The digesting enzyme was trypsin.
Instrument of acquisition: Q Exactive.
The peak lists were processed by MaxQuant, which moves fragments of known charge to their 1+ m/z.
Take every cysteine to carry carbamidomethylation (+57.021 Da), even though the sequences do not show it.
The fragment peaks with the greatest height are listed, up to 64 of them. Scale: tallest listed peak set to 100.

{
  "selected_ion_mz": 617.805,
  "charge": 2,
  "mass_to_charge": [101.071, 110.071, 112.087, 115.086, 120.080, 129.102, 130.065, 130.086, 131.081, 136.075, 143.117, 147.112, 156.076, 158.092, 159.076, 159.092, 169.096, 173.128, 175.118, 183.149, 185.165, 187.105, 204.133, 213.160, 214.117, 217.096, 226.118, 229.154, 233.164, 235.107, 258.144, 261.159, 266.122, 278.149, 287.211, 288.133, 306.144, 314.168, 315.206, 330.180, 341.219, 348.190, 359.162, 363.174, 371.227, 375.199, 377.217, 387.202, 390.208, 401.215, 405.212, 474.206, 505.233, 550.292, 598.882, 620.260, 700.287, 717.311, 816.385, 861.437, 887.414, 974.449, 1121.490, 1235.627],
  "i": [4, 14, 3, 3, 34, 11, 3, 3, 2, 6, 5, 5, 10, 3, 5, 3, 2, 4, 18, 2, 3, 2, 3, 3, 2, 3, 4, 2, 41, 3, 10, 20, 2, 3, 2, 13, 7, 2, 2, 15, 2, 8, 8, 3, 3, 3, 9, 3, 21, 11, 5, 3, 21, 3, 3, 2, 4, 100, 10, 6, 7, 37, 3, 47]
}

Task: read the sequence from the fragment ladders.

Since the precursor at m/z 617.805 has charge 2+, its neutral mass is 1233.595 Da.

The y ions, taken from the C-terminus, build up from water plus a proton (19.018):
y1 175.118: +156.100 = R
y3 390.208: +215.090 = a mass that would fit N + T, or Q + S
y4 505.233: +115.025 = D
y5 620.260: +115.027 = D
y6 717.311: +97.051 = P
y7 816.385: +99.074 = V
y8 887.414: +71.029 = A
y9 974.449: +87.035 = S
Spacing between the final y ion and MH+: 260.15 = a mass that would fit F + L/I

b series read N-terminus first; origin at a proton (1.007):
b2 261.159: +260.152 = a mass that would fit F + L/I
b3 348.190: +87.031 = S

Together the steps give [260.152 Da]SAVPDD[215.090 Da]R, with each open stretch written as its mass.

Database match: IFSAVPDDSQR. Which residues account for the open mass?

260.152 = IF (calculated 260.152)
215.090 = SQ (calculated 215.091)
The whole peptide comes to 1233.599 Da, against 1233.595 measured.

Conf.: firm
Interpreted peaks: {"imm. Q": 101.071, "imm. R-NH3": 112.087, "imm. F": 120.080, "internal SA-CO": 131.081, "y1-NH3": 158.092, "internal SA": 159.076, "y1": 175.118, "internal FS-H2O": 217.096, "a2": 233.164, "internal FS": 235.107, "internal SAV": 258.144, "b2": 261.159, "internal FSA-H2O": 288.133, "internal FSA": 306.144, "b3-H2O": 330.180, "b3": 348.190, "y6²⁺": 359.162, "y3": 390.208, "b4-H2O": 401.215, "internal FSAV": 405.212, "y4": 505.233, "y5": 620.260, "y6-NH3": 700.287, "y6": 717.311, "y7": 816.385, "y8": 887.414, "y9": 974.449}